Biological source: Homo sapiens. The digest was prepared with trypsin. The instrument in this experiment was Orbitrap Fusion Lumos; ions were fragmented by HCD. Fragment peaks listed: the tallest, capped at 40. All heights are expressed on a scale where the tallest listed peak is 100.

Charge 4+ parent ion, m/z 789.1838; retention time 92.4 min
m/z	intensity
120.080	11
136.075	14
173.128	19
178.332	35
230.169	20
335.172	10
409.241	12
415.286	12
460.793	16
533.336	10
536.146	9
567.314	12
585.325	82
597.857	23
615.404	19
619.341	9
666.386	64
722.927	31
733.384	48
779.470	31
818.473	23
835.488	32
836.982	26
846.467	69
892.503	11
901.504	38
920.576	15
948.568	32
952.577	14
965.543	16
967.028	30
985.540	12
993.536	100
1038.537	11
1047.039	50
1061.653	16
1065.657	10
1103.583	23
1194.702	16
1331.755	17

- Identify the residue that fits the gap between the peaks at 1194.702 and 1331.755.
  Observed difference: 137.053. Matching residue: histidine (H). Residue mass: 137.059.

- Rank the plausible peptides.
  SLGK(tmt)YGIIC(cam)MEDLIHEIYTVGK(tmt)R [very high, 99%]

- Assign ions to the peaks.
  136.075 [Y immonium]; 173.128 [a2]; 230.169 [tag ion]; 409.241 [b6-H2O 2+]; 415.286 [internal GK(tmt)]; 533.336 [y7 2+]; 536.146 [internal C(cam)MED]; 597.857 [y8 2+]; 615.404 [b4]; 666.386 [y9 2+]; 722.927 [y10 2+]; 779.470 [y11 2+]; 835.488 [b6]; 836.982 [y12 2+]; 892.503 [y13-H2O 2+]; 901.504 [y13 2+]; 920.576 [a7]; 948.568 [b7]; 952.577 [y6]; 967.028 [y14 2+]; 1038.537 [y15-NH3 2+]; 1047.039 [y15 2+]; 1061.653 [b8]; 1065.657 [y7]; 1103.583 [y16 2+]; 1194.702 [y8]; 1331.755 [y9]